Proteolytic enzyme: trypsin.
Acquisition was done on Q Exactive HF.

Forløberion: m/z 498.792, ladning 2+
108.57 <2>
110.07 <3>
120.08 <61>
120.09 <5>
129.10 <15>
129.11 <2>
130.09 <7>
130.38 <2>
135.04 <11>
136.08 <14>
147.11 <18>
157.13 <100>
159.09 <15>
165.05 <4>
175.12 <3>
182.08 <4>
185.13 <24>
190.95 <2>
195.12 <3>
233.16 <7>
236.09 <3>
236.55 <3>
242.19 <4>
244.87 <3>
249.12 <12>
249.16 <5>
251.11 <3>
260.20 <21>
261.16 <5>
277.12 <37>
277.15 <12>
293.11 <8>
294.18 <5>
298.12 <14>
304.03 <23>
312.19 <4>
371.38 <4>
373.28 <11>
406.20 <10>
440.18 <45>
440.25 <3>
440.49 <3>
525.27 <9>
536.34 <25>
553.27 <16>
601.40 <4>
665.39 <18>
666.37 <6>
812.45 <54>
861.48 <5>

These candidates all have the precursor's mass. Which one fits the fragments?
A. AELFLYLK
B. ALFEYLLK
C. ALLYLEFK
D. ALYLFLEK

Result: B, ALFEYLLK. The b and y ion matches total 3 for A, 7 for B, 4 for C and 3 for D.

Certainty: 0.99
Fragment matches: 120.08 = imm F, 129.10 = y1-H2O, 130.09 = y1-NH3, 136.08 = imm Y, 147.11 = y1, 157.13 = a2, 185.13 = b2, 233.16 = int. LF-CO, 242.19 = y2-H2O, 249.12 = int. FE-CO, 249.16 = int. YL-CO, 260.20 = y2, 261.16 = int. LF, 277.12 = int. FE, 277.15 = int. YL, 293.11 = int. EY, 373.28 = y3, 406.20 = int. EYL, 440.18 = int. FEY, 536.34 = y4, 553.27 = int. LFEY, 665.39 = y5, 812.45 = y6